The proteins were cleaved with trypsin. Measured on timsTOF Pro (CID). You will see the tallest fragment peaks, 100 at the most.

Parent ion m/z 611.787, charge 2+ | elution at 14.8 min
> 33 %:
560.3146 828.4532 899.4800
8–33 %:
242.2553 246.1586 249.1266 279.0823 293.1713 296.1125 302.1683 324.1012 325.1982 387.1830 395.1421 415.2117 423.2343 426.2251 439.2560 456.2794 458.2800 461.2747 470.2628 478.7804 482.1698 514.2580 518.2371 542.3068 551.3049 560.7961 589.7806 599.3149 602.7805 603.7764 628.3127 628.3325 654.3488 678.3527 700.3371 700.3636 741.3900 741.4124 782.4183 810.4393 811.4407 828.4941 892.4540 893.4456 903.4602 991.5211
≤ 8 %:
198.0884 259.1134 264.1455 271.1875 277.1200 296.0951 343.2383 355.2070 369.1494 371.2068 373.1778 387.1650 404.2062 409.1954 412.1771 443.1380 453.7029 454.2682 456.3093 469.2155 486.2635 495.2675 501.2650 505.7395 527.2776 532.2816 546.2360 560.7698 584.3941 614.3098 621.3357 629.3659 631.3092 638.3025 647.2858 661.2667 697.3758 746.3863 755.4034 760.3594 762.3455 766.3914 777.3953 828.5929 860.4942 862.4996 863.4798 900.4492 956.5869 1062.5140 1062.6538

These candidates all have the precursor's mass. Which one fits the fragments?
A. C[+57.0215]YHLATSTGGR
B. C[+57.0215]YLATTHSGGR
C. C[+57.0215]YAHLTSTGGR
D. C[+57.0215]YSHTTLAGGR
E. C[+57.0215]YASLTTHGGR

Pick E, C[+57.0215]YASLTTHGGR.

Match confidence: 95%
Peaks accounted for: b2 324.1012; y7++ 371.2068; b3 395.1421; y4-NH3 409.1954; y4 426.2251; b4 482.1698; y5 527.2776; p-H2O++ 602.7805; y6 628.3127; y7 741.3900; y9 899.4800; y10 1062.5140